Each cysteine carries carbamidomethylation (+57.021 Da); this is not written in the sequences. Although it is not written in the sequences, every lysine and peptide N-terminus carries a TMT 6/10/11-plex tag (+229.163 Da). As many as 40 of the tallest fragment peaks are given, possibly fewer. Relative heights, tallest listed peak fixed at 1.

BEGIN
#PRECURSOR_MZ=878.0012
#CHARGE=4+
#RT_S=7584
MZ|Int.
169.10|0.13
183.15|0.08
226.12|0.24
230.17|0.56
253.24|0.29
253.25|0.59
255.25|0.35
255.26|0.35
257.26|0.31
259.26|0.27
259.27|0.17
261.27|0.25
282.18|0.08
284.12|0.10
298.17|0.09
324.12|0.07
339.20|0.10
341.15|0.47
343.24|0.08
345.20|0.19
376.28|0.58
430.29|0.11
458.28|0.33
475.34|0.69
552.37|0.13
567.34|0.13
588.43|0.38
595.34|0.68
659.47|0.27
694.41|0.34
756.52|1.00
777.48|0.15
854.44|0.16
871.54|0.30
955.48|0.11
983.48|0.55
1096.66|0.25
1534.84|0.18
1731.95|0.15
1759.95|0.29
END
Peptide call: DLHVCEPPKPQPLQTTLPQDPAIVK
Confidence: 99%
Next best: none in contention
Modifications: only the fixed ones
Elemental formula: C150[13C]12H265N36[15N]3O44S
Calculated mass: 3507.9732 Da
Share of listed intensity explained: 76%
Bond coverage: 15 of 24
Protein: Protein LSM14 (MGAL_10B056198, A0A8B6BXL3)
Location: 74-98
Organism: Mytilus galloprovincialis
Measured neutral mass: 3507.976 Da
Order not shown by the fragments: P7-K9, P10-Q11, P12-L17, P18-Q19
Explained peaks:
mz,ion
376.28,y1+ +K
475.34,y2+ +V
588.43,y3+ +I
659.47,y4+ +A
756.52,y5+ +P
871.54,y6+ +D
1096.66,y8+ +PQ
345.20,b1+ +D
458.28,b2+ +L
595.34,b3+ +H
298.17,b3++
694.41,b4+ +V
854.44,b5+ +C
983.48,b6+ +E
1534.84,b9+ +PPK
1759.95,b11+ +PQ
430.29,a2+
567.34,a3+
955.48,a6+
1731.95,a11+
169.10,PA internal
226.12,PQ internal
282.18,PAI internal
284.12,DPA internal
339.20,QPL internal
341.15,PQD internal
552.37,PPK internal
777.48,PPKPQ internal
230.17,whole tag

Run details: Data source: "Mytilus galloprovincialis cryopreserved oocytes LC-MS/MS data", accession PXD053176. Source species: Mytilus galloprovincialis. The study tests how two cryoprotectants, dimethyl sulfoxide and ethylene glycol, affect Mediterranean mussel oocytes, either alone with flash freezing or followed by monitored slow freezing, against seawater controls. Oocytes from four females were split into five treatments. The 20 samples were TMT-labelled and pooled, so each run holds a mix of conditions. The sample: material: oocytes; multiplexed conditions: seawater control, DMSO 1.5 M, ethylene glycol 1.5 M, each cryoprotectant with flash freezing or monitored slow freezing; fraction: 5. Enzymatic digestion was performed using trypsin. The peptides were measured on LTQ Orbitrap Elite.